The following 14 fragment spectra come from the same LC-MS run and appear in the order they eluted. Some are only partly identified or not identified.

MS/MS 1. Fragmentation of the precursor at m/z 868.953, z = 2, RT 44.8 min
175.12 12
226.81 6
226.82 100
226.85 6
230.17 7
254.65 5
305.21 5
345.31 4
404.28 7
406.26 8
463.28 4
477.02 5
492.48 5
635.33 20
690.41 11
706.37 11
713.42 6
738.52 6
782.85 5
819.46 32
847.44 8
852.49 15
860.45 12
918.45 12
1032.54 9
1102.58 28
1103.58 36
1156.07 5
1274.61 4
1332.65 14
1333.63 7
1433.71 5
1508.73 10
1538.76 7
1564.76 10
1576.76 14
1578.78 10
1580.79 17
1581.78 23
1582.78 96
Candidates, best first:
1. [TMTpro]-TGGDAPDQ[Deamidated]TTTIVR | confident
Interpreted peaks: 1103.58 -> y10 isotope; 819.46 -> y7; 1102.58 -> y10; 635.33 -> b4; 175.12 -> y1; 918.45 -> b7; 860.45 -> precursor-NH3(2+); 706.37 -> b5; 690.41 -> y6; 406.26 -> b1; 305.21 -> cleaved tag; 463.28 -> b2; 1274.61 -> y12

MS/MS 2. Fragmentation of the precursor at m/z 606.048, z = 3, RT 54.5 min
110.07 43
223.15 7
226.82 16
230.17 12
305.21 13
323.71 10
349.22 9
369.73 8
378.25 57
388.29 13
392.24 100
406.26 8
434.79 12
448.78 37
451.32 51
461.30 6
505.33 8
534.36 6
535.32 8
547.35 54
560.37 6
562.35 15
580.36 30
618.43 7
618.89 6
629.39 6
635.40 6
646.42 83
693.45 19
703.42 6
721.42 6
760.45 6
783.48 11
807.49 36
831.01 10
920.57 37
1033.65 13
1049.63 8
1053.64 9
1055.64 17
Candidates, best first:
1. NK[TMTpro]VHIINLEK[TMTpro] | confident
Interpreted peaks: 392.24 -> b4(2+); 646.42 -> b3; 547.35 -> b2; 451.32 -> y1; 110.07 -> immonium H; 920.57 -> y5; 448.78 -> b5(2+); 807.49 -> y4; 580.36 -> y2; 693.45 -> y3; 562.35 -> b7(2+); 305.21 -> cleaved tag; 1033.65 -> y6; 783.48 -> b4; 323.71 -> b3(2+); 505.33 -> b6(2+); 618.43 -> a3; 618.89 -> b8(2+); 629.39 -> b3-NH3

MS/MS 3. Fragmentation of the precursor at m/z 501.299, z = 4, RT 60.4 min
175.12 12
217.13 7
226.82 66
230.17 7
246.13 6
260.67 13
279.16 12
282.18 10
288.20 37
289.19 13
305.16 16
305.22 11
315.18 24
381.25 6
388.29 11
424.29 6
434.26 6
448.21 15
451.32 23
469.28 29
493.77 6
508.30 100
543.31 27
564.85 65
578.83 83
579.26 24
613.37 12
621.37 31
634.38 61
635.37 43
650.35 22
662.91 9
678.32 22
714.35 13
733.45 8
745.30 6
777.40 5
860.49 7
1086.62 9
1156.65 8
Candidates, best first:
1. [TMTpro]-EPARPMVAIVGGS[Dehydrated]K[TMTpro] | fairly confident
Interpreted peaks: 578.83 -> b8(2+); 634.38 -> y4; 635.37 -> b9(2+); 543.31 -> b7(2+); 451.32 -> y1; 289.19 -> y3(2+); 260.67 -> y2(2+); 305.22 -> cleaved tag; 733.45 -> y5; 1156.65 -> b8; 493.77 -> b6(2+); 434.26 -> b1

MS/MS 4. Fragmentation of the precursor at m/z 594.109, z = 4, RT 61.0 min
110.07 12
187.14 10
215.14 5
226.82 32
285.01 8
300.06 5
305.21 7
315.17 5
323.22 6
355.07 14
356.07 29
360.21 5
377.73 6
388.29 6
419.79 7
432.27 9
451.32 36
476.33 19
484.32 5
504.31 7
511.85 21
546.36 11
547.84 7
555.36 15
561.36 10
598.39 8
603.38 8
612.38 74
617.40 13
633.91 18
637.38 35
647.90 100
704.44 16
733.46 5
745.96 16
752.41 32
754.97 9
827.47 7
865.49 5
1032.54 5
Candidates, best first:
1. [TMTpro]-K[TMTpro]TIASNAITIN[Deamidated]GEK[TMTpro] | confident
Interpreted peaks: 647.90 -> b7(2+); 612.38 -> b6(2+); 451.32 -> y1; 637.38 -> y3; 752.41 -> y4; 511.85 -> b4(2+); 476.33 -> b3(2+); 745.96 -> b9-H2O(2+); 704.44 -> b8(2+); 555.36 -> b5(2+); 546.36 -> b5-H2O(2+); 187.14 -> internal-TI-CO; 754.97 -> b9(2+); 603.38 -> b6-H2O(2+); 305.21 -> cleaved tag; 419.79 -> b2(2+); 865.49 -> y5; 215.14 -> internal-TI

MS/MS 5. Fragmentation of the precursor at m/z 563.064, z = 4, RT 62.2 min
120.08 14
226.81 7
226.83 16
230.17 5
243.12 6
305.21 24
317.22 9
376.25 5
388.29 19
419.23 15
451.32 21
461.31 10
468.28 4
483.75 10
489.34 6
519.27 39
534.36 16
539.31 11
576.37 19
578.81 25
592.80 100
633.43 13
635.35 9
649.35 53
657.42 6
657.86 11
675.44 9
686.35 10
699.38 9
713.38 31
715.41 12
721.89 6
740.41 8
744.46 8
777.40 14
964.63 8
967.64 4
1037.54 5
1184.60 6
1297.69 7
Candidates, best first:
1. [TMTpro]-RYFHEFLQSADVK[TMTpro] via the M+1 peak | fairly confident
Interpreted peaks: 592.80 -> b6(2+); 649.35 -> b7(2+); 519.27 -> b5(2+); 713.38 -> b8(2+); 120.08 -> immonium F; 461.31 -> b1; 1297.69 -> b7; 1184.60 -> b6; 1037.54 -> b5

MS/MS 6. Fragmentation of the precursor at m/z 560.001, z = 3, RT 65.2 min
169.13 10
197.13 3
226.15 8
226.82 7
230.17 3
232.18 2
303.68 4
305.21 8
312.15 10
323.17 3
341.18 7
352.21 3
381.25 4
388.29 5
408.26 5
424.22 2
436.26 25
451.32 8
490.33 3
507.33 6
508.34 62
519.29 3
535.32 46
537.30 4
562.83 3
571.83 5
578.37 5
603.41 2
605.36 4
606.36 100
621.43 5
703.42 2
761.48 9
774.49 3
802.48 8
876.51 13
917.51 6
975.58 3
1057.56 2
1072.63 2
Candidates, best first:
1. [TMTpro]-MVAPVDGT[Dehydrated]IGK[TMTpro] | fairly confident
Interpreted peaks: 606.36 -> b3; 508.34 -> y2; 535.32 -> b2; 436.26 -> b1; 876.51 -> y6; 169.13 -> internal-PV-CO; 312.15 -> internal-PVD; 761.48 -> y5; 305.21 -> cleaved tag; 802.48 -> b5; 451.32 -> y1; 917.51 -> b6; 507.33 -> a2; 408.26 -> a1; 578.37 -> a3; 621.43 -> y3; 381.25 -> y5(2+); 774.49 -> a5; 197.13 -> internal-PV; 975.58 -> y7; 490.33 -> y2-H2O; 703.42 -> b4; 1057.56 -> b8; 1072.63 -> y8; 603.41 -> y3-H2O

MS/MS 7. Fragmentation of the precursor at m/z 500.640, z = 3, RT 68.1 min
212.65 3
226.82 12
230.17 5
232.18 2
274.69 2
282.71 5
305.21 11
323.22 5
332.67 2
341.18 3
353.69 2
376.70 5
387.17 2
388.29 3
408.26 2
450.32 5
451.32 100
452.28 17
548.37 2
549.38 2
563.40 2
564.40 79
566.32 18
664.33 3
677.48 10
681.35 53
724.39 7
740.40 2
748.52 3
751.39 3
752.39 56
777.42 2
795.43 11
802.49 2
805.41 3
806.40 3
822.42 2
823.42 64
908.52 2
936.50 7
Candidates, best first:
1. [TMTpro]-FNN[Deamidated]AAIIK[TMTpro] | confident
Interpreted peaks: 451.32 -> y1; 564.40 -> y2; 823.42 -> b5; 752.39 -> b4; 681.35 -> b3; 566.32 -> b2; 452.28 -> b1; 795.43 -> a5; 305.21 -> cleaved tag; 677.48 -> y3; 724.39 -> a4; 936.50 -> b6; 282.71 -> y2(2+); 806.40 -> b5-NH3; 805.41 -> b5-H2O; 664.33 -> b3-NH3; 748.52 -> y4; 908.52 -> a6

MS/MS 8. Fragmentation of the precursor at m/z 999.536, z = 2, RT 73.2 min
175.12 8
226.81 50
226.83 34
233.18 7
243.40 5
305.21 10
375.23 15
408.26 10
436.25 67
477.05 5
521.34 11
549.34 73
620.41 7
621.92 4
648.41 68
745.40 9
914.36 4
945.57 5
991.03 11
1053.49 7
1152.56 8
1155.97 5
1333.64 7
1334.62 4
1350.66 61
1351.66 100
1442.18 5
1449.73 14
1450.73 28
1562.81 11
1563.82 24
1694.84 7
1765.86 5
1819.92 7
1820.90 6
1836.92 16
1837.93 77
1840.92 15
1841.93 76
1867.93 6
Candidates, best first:
1. [TMTpro]-MIVPTVNNSYAESLR | confident
Interpreted peaks: 1351.66 -> y12 isotope; 549.34 -> b2; 648.41 -> b3; 436.25 -> b1; 1350.66 -> y12; 375.23 -> y3; 1449.73 -> y13; 1562.81 -> y14; 521.34 -> a2; 991.03 -> precursor-NH3(2+); 305.21 -> cleaved tag; 408.26 -> a1; 175.12 -> y1; 1152.56 -> y10; 1333.64 -> y12-NH3; 1053.49 -> y9; 620.41 -> a3; 945.57 -> b6

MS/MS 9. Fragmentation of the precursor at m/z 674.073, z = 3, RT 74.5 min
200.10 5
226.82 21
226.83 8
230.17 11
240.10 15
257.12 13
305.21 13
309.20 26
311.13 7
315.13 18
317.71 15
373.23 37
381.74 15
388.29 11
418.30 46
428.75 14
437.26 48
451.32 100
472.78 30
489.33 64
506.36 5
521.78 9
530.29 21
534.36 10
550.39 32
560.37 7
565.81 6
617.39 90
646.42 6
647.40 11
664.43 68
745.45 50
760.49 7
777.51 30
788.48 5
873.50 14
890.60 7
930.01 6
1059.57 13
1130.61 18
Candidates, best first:
1. [TMTpro]-LAQQQADALLNVK[TMTpro] | confident
Interpreted peaks: 451.32 -> y1; 617.39 -> b3; 664.43 -> y3; 489.33 -> b2; 745.45 -> b4; 418.30 -> b1; 550.39 -> y2; 777.51 -> y4; 315.13 -> internal-QAD; 1130.61 -> b8; 873.50 -> b5; 257.12 -> internal-QQ; 1059.57 -> b7; 305.21 -> cleaved tag; 647.40 -> y3-NH3; 760.49 -> y4-NH3; 890.60 -> y5; 646.42 -> y3-H2O; 200.10 -> internal-AQ

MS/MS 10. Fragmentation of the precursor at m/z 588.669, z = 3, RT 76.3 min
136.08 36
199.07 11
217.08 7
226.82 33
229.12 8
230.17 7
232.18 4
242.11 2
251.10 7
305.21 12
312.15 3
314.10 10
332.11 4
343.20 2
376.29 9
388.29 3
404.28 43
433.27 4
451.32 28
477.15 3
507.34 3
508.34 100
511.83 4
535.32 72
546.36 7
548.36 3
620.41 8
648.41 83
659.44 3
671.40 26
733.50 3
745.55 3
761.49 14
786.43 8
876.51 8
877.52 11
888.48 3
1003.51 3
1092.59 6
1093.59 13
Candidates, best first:
1. [TMTpro]-VMLIDTDYGK[TMTpro] via the M+1 peak | confident
Interpreted peaks: 508.34 -> y2; 648.41 -> b3; 535.32 -> b2; 404.28 -> b1; 136.08 -> immonium Y; 451.32 -> y1; 671.40 -> y3; 761.49 -> b4; 1093.59 -> b7 isotope; 305.21 -> cleaved tag; 877.52 -> b5 isotope; 199.07 -> internal-DT-H2O; 314.10 -> internal-DTD-H2O; 376.29 -> a1; 876.51 -> b5; 620.41 -> a3; 229.12 -> internal-ID; 786.43 -> y4; 217.08 -> internal-DT; 1092.59 -> b7; 332.11 -> internal-DTD; 733.50 -> a4

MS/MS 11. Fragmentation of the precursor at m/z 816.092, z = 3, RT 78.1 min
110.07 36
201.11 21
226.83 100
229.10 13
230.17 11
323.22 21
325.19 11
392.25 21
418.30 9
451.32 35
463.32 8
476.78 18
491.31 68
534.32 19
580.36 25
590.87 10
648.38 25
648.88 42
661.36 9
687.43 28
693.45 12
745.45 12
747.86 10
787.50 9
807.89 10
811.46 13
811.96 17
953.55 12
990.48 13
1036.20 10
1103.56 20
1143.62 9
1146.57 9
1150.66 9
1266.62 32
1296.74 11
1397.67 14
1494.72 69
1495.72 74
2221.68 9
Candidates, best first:
1. [TMTpro]-SVPVQHPMYID[Dehydrated]GQFVTWR | doubtful
2. [TMTpro]-SVPVQHPMYIDGQFVT[Dehydrated]WR | doubtful
The doubt is over which residue is modified.
Interpreted peaks (top candidate): 1495.72 -> y12 isotope; 1494.72 -> y12; 491.31 -> b2; 110.07 -> immonium H; 1266.62 -> y10; 687.43 -> b4; 392.25 -> b1; 1103.56 -> y9; 476.78 -> b6(2+); 1397.67 -> y11; 990.48 -> y8; 325.19 -> internal-PVQ; 747.86 -> y12(2+); 463.32 -> a2

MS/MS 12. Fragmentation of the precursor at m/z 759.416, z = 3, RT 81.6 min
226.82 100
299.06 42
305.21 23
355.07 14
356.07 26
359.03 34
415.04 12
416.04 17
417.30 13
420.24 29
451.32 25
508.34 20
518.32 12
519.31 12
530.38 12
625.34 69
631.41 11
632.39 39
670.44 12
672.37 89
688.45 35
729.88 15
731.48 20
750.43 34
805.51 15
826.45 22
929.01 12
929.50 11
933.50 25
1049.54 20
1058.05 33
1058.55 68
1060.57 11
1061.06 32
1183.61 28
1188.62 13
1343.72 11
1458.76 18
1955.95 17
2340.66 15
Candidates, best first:
1. [TMTpro]-DVIWN[Deamidated]GNK[TMTpro]DFFGVR | fairly confident
Interpreted peaks: 672.37 -> y9(2+); 625.34 -> y5; 632.39 -> b3; 420.24 -> b1; 933.50 -> b5; 305.21 -> cleaved tag; 826.45 -> b9(2+); 1458.76 -> y10; 729.88 -> y10(2+); 519.31 -> b2; 929.01 -> y13(2+); 1343.72 -> y9

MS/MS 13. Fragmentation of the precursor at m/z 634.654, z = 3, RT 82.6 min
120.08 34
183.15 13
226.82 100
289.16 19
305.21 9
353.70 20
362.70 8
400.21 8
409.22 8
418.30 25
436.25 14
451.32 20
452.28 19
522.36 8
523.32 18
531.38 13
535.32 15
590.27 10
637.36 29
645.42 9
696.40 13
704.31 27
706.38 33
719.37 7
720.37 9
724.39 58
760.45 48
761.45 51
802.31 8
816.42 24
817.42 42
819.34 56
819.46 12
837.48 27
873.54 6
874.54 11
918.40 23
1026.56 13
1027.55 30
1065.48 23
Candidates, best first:
1. [TMTpro]-FANSLFVN[Deamidated]NWDNR | fairly confident
Interpreted peaks: 724.39 -> b4; 819.34 -> y6; 120.08 -> immonium F; 706.38 -> b4-H2O; 637.36 -> b3; 704.31 -> y5; 837.48 -> b5; 918.40 -> y7; 1065.48 -> y8; 289.16 -> y2; 452.28 -> b1; 523.32 -> b2; 696.40 -> a4; 590.27 -> y4; 305.21 -> cleaved tag; 802.31 -> y6-NH3

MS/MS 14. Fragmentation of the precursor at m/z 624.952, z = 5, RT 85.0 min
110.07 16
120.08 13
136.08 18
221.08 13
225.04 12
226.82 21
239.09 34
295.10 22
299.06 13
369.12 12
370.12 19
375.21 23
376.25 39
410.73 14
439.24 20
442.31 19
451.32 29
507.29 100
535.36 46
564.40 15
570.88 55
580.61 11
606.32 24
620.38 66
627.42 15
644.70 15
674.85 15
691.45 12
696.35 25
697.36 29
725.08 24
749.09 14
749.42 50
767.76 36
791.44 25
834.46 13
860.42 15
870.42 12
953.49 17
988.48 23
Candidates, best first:
1. [TMTpro]-AMIEAGAAAVHFEDQLASVK[TMTpro]K[TMTpro] + a sodium ion in place of a proton (+21.982 Da) (site open) | fairly confident
Interpreted peaks: 507.29 -> b2; 620.38 -> b3; 570.88 -> y5(2+); 749.42 -> b4; 535.36 -> y4(2+); 376.25 -> b1; 767.76 -> y16(3+); 451.32 -> y1; 791.44 -> y17(3+); 725.08 -> y14(3+); 442.31 -> y2(2+); 110.07 -> immonium H; 644.70 -> y11(3+); 627.42 -> y6(2+); 834.46 -> y18(3+); 120.08 -> immonium F; 691.45 -> y7(2+); 870.42 -> b14(2+)

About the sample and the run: Digestion enzyme: trypsin. Instrument for these spectra: Orbitrap Fusion Lumos.